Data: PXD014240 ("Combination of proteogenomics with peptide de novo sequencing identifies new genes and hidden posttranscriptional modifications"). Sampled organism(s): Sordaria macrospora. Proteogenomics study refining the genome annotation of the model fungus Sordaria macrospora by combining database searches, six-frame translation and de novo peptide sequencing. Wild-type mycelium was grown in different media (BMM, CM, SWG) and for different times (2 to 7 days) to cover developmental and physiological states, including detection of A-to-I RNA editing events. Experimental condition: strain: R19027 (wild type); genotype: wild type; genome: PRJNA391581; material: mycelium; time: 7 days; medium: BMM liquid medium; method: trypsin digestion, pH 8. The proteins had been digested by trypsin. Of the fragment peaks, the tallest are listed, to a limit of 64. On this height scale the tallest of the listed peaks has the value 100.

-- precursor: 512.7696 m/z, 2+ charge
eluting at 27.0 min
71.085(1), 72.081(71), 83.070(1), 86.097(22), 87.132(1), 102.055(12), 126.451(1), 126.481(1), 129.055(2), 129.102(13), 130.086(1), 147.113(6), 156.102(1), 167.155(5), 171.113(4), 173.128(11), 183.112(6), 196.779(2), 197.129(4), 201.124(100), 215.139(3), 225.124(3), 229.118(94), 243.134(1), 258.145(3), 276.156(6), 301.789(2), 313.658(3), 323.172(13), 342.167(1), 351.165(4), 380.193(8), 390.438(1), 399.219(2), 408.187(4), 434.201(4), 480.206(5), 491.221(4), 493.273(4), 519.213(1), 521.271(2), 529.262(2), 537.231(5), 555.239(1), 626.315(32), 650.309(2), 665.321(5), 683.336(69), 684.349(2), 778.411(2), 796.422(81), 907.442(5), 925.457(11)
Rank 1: VELGPN[Ammonia-loss]GVEK
P(correct): 70%
Observed mass: 1023.525 Da
Annotation: 147.113: y1 | 276.156: y2 | 529.262: y5 | 626.315: y6 | 313.658: y6^2 | 683.336: y7 | 342.167: y7^2 | 796.422: y8 | 925.457: y9 | 229.118: b2 | 399.219: b4 | 650.309: b7 | 129.102: y1-H2O | 130.086: y1-NH3 | 258.145: y2-H2O | 665.321: y7-H2O | 778.411: y8-H2O | 907.442: y9-H2O | 201.124: a2 | 171.113: internal LG | 215.139: internal EL-CO | 225.124: internal EL-H2O | 243.134: internal EL | 351.165: internal PN[Ammonia-loss]GV | 480.206: internal PN[Ammonia-loss]GVE | 72.081: immonium V | 86.097: immonium L/I | 102.055: immonium E